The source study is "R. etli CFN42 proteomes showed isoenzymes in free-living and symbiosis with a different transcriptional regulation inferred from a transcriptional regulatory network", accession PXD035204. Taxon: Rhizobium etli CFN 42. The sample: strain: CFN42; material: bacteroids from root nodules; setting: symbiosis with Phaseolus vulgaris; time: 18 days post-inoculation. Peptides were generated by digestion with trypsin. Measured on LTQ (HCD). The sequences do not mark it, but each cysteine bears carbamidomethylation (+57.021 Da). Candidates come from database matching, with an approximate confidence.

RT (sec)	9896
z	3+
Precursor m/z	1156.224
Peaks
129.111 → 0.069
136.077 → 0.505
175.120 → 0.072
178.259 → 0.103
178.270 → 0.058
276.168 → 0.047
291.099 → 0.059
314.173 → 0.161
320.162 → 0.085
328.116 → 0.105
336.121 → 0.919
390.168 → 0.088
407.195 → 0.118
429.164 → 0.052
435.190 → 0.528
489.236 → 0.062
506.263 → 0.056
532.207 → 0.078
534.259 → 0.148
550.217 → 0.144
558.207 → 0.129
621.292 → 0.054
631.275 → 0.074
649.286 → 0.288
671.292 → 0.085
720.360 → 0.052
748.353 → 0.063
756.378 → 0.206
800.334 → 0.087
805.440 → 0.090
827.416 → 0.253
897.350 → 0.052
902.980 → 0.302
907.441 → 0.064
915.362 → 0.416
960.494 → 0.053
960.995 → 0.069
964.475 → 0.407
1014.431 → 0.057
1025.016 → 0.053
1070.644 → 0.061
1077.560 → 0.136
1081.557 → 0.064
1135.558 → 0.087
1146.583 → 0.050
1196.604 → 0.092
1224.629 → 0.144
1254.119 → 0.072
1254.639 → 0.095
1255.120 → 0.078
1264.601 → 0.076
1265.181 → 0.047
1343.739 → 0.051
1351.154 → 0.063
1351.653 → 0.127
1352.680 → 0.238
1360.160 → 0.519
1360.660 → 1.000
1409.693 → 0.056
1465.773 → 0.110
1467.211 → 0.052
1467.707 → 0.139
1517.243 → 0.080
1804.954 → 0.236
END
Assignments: y(1) +R = 175.120, y(2) +T = 276.168, y(7) = 756.378, y(8) +A = 827.416, y(9) +H = 964.475, y(10) +I = 1077.560, y(11) +F = 1224.629, y(12) +Q = 1352.680, y(13) +I = 1465.773, y(16) +PLE = 1804.954, y(16)++ = 902.980, y(17)++ +D = 960.494, y(18)++ +E = 1025.016, y(19)++ +L = 1081.557, y(21)++ +TE = 1196.604, y(22)++ +D = 1254.119, y(24)++ +PD = 1360.160, y(25)++ +V = 1409.693, y(26)++ +D = 1467.211, b(3) +DGY = 336.121, b(4) +V = 435.190, b(5) +V = 534.259, b(6) +D = 649.286, b(7) +V = 748.353, y(24)-H2O++ = 1351.154, y(24)-NH3++ = 1351.653, b(6)-H2O = 631.275, a(4) = 407.195, a(5) = 506.263, a(6) = 621.292, a(7) = 720.360, VVD internal = 314.173, GYV internal = 320.162, PDD internal = 328.116, PDDT internal = 429.164, PDDTE internal = 558.207, PDDTEL internal = 671.292, imm. Y = 136.077, y(17)++ M+1 = 960.995, y(24)++ M+1 = 1360.660, y(26)++ M+1 = 1467.707
Sequence: DGYVVDVPDDTELEDPLEIQFIHAGGQTHTR (very high, 99%)
Calculated mass: 3465.6325 Da | Explained intensity: 79% | Cleavages seen: 20 of 30 | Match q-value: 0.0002 | From protein: ABC transporter involved in Fe-S cluster assembly, permease protein (sufD, Q2K806) | Position in protein: 144-174 | Species: Rhizobium etli | Measured neutral mass: 3465.650 Da | Residues the ladder does not order: D1-Y3, P8-D9, T11-E12, P16-E18, G25-H29